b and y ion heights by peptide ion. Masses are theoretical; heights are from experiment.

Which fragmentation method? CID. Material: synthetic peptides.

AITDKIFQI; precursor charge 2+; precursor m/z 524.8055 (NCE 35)
(185.128 | 20) [b2],
(260.160 | 14) [y2],
(286.176 | 6) [b3],
(401.203 | 4) [b4],
(407.229 | 22) [y3],
(432.745 | 13) [y7²⁺],
(459.258 | 69) [b8²⁺],
(489.287 | 2) [y8²⁺],
(529.298 | 4) [b5],
(642.382 | 25) [b6],
(648.408 | 2) [y5],
(763.435 | 10) [y6],
(789.451 | 35) [b7],
(864.483 | 100) [y7],
(917.509 | 41) [b8]

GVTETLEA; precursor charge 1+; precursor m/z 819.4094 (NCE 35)
(332.182 | 3) [y3],
(387.187 | 3) [b4],
(433.229 | 5) [y4],
(488.235 | 10) [b5],
(562.272 | 3) [y5],
(601.319 | 79) [b6],
(663.320 | 8) [y6],
(730.362 | 100) [b7]

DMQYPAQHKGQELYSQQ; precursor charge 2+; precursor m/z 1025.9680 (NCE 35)
(362.167 | 6) [y3],
(375.133 | 21) [b3],
(486.206 | 1) [b8²⁺],
(525.230 | 11) [y4],
(538.197 | 27) [b4],
(635.249 | 3) [b5],
(638.314 | 8) [y5],
(642.793 | 1) [b11²⁺],
(673.328 | 2) [y11²⁺],
(706.286 | 5) [b6],
(707.314 | 3) [b12²⁺],
(708.847 | 3) [y12²⁺],
(757.373 | 70) [y13²⁺],
(763.856 | 6) [b13²⁺],
(767.357 | 5) [y6],
(834.345 | 8) [b7],
(838.905 | 37) [y14²⁺],
(845.388 | 33) [b14²⁺],
(888.904 | 11) [b15²⁺],
(895.416 | 17) [y7],
(902.934 | 6) [y15²⁺],
(952.437 | 69) [y8],
(968.455 | 100) [y16²⁺],
(971.404 | 24) [b8],
(1080.532 | 26) [y9],
(1099.499 | 24) [b9],
(1156.520 | 6) [b10],
(1217.591 | 35) [y10],
(1284.579 | 21) [b11],
(1345.650 | 5) [y11],
(1413.622 | 25) [b12],
(1416.687 | 8) [y12],
(1513.739 | 85) [y13],
(1526.706 | 37) [b13],
(1676.803 | 7) [y14],
(1689.769 | 30) [b14],
(1776.801 | 11) [b15]

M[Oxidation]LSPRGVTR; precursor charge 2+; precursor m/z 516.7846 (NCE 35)
(175.119 | 59) [y1],
(261.127 | 72) [b2],
(276.167 | 19) [y2],
(343.209 | 41) [y6²⁺],
(348.159 | 25) [b3],
(375.235 | 6) [y3],
(379.205 | 12) [b7²⁺],
(386.725 | 25) [y7²⁺],
(429.729 | 6) [b8²⁺],
(432.257 | 53) [y4],
(443.267 | 25) [y8²⁺],
(445.212 | 16) [b4],
(588.358 | 3) [y5],
(601.313 | 28) [b5],
(685.410 | 12) [y6],
(757.403 | 28) [b7],
(772.442 | 16) [y7],
(858.450 | 100) [b8],
(885.526 | 6) [y8]

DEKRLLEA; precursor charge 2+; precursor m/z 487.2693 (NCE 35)
(219.098 | 5) [y2],
(245.077 | 8) [b2],
(265.140 | 2) [b4²⁺],
(321.682 | 3) [b5²⁺],
(332.182 | 2) [y3],
(365.235 | 63) [y6²⁺],
(378.224 | 6) [b6²⁺],
(429.756 | 100) [y7²⁺],
(442.745 | 24) [b7²⁺],
(445.266 | 3) [y4],
(529.273 | 4) [b4],
(601.367 | 15) [y5],
(642.357 | 7) [b5],
(729.462 | 15) [y6],
(755.441 | 25) [b6],
(884.484 | 1) [b7]

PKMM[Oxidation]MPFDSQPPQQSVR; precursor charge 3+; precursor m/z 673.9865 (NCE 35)
(226.155 | 2) [b2],
(274.187 | 1) [y2],
(357.195 | 8) [b3],
(361.219 | 6) [y3],
(406.225 | 91) [y7²⁺],
(440.200 | 3) [b7²⁺],
(470.254 | 2) [y8²⁺],
(489.278 | 6) [y4],
(497.713 | 13) [b8²⁺],
(504.231 | 2) [b4],
(513.770 | 2) [y9²⁺],
(541.229 | 5) [b9²⁺],
(571.283 | 3) [y10²⁺],
(605.259 | 63) [b10²⁺],
(617.337 | 7) [y5],
(635.271 | 21) [b5],
(644.818 | 2) [y11²⁺],
(653.785 | 12) [b11²⁺],
(693.344 | 17) [y12²⁺],
(714.389 | 21) [y6],
(732.324 | 2) [b6],
(758.864 | 2) [y13²⁺],
(766.341 | 2) [b13²⁺],
(811.442 | 100) [y7],
(830.370 | 8) [b14²⁺],
(832.382 | 4) [y14²⁺],
(873.886 | 1) [b15²⁺],
(879.393 | 4) [b7],
(923.420 | 3) [b16²⁺],
(939.501 | 1) [y8],
(961.950 | 1) [y16²⁺],
(994.419 | 6) [b8],
(1026.533 | 4) [y9],
(1081.452 | 3) [b9],
(1141.560 | 1) [y10],
(1209.510 | 30) [b10]

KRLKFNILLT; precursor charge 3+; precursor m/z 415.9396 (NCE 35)
(120.066 | 2) [y1],
(199.647 | 4) [b3²⁺],
(233.150 | 2) [y2],
(507.335 | 14) [b8²⁺],
(563.877 | 100) [b9²⁺],
(573.361 | 2) [y5]